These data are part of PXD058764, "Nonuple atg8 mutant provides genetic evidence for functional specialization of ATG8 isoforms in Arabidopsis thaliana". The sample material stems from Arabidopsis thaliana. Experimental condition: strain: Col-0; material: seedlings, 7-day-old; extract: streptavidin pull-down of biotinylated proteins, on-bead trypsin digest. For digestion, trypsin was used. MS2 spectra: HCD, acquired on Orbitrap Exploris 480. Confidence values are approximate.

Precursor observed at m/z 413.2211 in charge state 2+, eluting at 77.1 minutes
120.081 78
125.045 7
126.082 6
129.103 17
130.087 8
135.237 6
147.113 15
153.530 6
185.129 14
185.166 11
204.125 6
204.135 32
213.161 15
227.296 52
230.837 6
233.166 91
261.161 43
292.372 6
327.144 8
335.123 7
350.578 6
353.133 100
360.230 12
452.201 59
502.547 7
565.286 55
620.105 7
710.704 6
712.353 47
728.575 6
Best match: IFIVC[Methylthio]GK (prob. 99%)
PTMs: methylthio (MMTS) blocking on C5
Chemical formula: C38H64N8O8S2
Calculated monoisotopic mass: 824.4289 Da
Share of listed intensity explained: 80%
Peak labels: 120.081 imm F; 129.103 y1-H2O; 130.087 y1-NH3; 147.113 y1; 185.166 int. IV-CO; 204.135 y2; 213.161 int. IV; 233.166 a2; 261.161 b2; 335.123 y3-H2O; 353.133 y3; 360.230 int. FIV; 452.201 y4; 565.286 y5; 712.353 y6